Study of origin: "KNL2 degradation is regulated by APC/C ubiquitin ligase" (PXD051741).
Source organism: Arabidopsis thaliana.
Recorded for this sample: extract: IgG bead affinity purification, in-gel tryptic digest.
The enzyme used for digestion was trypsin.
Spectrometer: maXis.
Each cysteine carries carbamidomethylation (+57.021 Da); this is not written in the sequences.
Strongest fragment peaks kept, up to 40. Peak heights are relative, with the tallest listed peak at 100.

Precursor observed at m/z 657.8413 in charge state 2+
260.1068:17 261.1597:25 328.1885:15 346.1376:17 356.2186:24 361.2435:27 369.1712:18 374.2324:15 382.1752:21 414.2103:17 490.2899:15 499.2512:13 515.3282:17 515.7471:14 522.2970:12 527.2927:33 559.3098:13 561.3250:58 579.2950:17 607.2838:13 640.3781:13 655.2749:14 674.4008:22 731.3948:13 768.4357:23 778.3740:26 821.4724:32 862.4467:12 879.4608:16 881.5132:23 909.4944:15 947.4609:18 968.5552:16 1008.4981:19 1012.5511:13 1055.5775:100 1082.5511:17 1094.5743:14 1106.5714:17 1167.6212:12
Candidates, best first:
  MQSFFLAETLK, probability 99%
Chemical formula: C61H95N13O17S
Precursor error: -0.7 ppm
Share of listed intensity explained: 37%
Bonds covered: 7 of 10
Measured neutral mass: 1313.668 Da
Peak assignments: 260.1068 is b2; 361.2435 is y3; 382.1752 is internal SFF; 490.2899 is y4; 561.3250 is y5; 674.4008 is y6; 821.4724 is y7; 968.5552 is y8; 1055.5775 is y9